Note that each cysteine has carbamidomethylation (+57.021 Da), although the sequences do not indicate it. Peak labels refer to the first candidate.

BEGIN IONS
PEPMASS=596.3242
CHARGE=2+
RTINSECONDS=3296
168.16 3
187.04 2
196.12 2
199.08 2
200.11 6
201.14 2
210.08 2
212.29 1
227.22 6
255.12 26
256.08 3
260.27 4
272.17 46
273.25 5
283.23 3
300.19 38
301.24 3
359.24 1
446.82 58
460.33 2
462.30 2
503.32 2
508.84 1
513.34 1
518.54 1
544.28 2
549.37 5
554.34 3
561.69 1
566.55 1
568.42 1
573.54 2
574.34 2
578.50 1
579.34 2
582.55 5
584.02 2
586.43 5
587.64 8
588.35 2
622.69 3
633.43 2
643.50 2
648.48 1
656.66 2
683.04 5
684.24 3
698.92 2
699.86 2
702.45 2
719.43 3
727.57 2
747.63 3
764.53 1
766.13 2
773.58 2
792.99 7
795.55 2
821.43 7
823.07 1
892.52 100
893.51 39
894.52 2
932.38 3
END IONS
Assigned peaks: y(2) (260.27) | a(2) (272.17) | b(2) (300.19) | y(8)^2+ (446.82) | b(4) (544.28) | y(5) (549.37) | p-H2O^2+ (587.64) | b(5) (643.50) | y(7) (795.55) | y(8) (892.52) | y(8) M+1 (893.51) | b(8) (932.38)
Match: WLPFVSSDLK (high)
Formula: C58H86N12O15
Monoisotopic mass: 1190.6336 Da
Mass error: +0.2 ppm
Share of listed intensity explained: 66%
Taxon: Trypanosoma brucei
Residues the ladder does not order: W1-L2, S6-D8, L9-K10

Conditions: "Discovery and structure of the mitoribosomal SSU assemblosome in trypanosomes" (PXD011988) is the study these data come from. Sample species: Trypanosoma brucei brucei TREU927. Sample conditions: strain: TREU927; material: affinity-purified mitoribosomal small subunit assembly intermediate. Cleaved with trypsin. Instrument for these spectra: LTQ Orbitrap Elite. Fragment masses are of low resolution, good to about 0.5 m/z.